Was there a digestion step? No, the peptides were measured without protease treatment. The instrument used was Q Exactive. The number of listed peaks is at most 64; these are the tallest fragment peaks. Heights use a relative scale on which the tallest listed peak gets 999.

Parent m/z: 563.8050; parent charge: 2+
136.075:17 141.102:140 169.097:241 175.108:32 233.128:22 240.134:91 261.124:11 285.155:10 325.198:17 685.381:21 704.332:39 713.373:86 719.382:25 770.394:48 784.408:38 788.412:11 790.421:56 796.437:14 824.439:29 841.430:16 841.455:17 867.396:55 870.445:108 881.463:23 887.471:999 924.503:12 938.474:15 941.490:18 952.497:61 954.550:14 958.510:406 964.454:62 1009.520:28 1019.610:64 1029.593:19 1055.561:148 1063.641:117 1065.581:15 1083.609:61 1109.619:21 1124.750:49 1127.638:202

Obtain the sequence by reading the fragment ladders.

Precursor (2+) at m/z 563.8050: neutral mass 1125.595 Da.

Starting from water plus a proton (19.018), the y series reads from the C-terminus:
y ion 175.108: +156.090 = maybe R, or G + V; order not shown
y ion 719.382: +544.274 = a gap, left open
y ion 790.421: +71.039 = A
y ion 887.471: +97.050 = P
y ion 958.510: +71.039 = A
y ion 1055.561: +97.051 = P
Interval from the last y ion to the full peptide (MH+): 71.04 = A

Series: b; read from: N-terminus; start: a proton (1.007):
b2 169.097: +168.090 = maybe A + P; order not shown
b3 240.134: +71.037 = A
b ion 824.439: +584.305 = a gap, left open
b ion 952.497: +128.058 = Q
b ion 1009.520: +57.023 = G
Between the last b ion and the whole peptide (MH+ - H2O): 99.07 = V

Between the cleavages of b 824.439 and y 719.382, by the precursor mass: 416.21 = a gap, left open

So far the sequence reads APAPA[416.21 Da]QGV, with masses in place of the unread parts.

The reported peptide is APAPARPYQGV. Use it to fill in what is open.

The gap of 416.21 is RPY, calculated 416.217.
Peptide mass: 1125.593 Da (calculated).

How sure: 99%
Peak annotations: 136.075 -> imm(Y) | 141.102 -> a2 | 169.097 -> b2 | 175.108 -> y2 | 233.128 -> PY-28 internal | 240.134 -> b3 | 261.124 -> PY internal | 285.155 -> y3-18 | 325.198 -> PAR internal | 713.373 -> PARPYQ internal | 719.382 -> y6 | 790.421 -> y7 | 824.439 -> b8 | 870.445 -> y8-17 | 887.471 -> y8 | 924.503 -> a9 | 941.490 -> y9-17 | 952.497 -> b9 | 958.510 -> y9 | 1009.520 -> b10 | 1055.561 -> y10